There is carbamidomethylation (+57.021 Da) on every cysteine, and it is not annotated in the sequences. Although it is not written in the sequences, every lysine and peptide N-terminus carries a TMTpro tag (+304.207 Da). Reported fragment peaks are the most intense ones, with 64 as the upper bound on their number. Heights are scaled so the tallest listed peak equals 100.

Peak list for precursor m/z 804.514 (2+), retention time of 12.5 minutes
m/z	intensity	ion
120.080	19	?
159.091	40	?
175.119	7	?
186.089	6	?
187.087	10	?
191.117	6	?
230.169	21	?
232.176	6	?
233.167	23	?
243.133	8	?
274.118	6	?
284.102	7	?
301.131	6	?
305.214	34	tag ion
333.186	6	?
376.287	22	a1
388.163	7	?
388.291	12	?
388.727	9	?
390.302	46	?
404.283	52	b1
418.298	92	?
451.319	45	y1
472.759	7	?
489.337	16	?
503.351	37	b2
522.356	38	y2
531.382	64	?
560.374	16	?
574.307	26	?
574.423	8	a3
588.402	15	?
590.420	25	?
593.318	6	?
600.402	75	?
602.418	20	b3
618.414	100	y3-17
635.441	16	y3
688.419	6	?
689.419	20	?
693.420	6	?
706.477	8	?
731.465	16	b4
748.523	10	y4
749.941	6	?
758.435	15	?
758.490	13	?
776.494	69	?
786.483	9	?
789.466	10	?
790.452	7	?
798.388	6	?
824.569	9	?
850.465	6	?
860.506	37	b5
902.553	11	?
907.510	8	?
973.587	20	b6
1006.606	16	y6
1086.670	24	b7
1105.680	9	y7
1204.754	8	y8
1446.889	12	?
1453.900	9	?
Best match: VVVEELLAK - 99%
Mods: only the fixed ones
Intensity explained: 39%
Bond coverage: 8 of 8
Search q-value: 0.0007
Protein match: Serine/threonine-protein phosphatase 6 regulatory ankyrin repeat subunit B (ANKRD44, Q8N8A2)
Taxon: Homo sapiens
Observed mass: 1607.013 Da
Residues the ladder does not order: none

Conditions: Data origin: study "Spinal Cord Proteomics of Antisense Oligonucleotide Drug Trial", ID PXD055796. Source species: Homo sapiens. Proteolytic enzyme: trypsin. Instrument: Orbitrap Astral; fragmentation: HCD.